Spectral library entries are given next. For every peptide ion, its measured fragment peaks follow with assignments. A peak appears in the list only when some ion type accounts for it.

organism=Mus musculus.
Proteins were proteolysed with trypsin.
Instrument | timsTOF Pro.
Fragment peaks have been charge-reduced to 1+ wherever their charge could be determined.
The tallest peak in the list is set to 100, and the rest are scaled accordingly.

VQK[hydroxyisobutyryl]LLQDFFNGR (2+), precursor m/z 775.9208
346.18 = 5 (y3+)
424.26 = 2 (b3-H2O+)
442.27 = 13 (b3+)
476.23 = 2 (y4-NH3+)
538.33 = 3 (b4-NH3+)
555.35 = 23 (b4+)
640.31 = 5 (y5+)
668.43 = 8 (b5+)
717.37 = 3 (y11-H2O++)
755.35 = 13 (y6+)
766.93 = 3 (precursor-H2O++)
796.50 = 5 (b6+)
883.40 = 31 (y7+)
911.52 = 3 (b7+)
996.49 = 33 (y8+)
1058.60 = 3 (b8+)
1109.58 = 27 (y9+)
1323.71 = 18 (y10+)
1451.75 = 6 (y11+)
1550.84 = 100 (precursor+)
Confidence in the match: very likely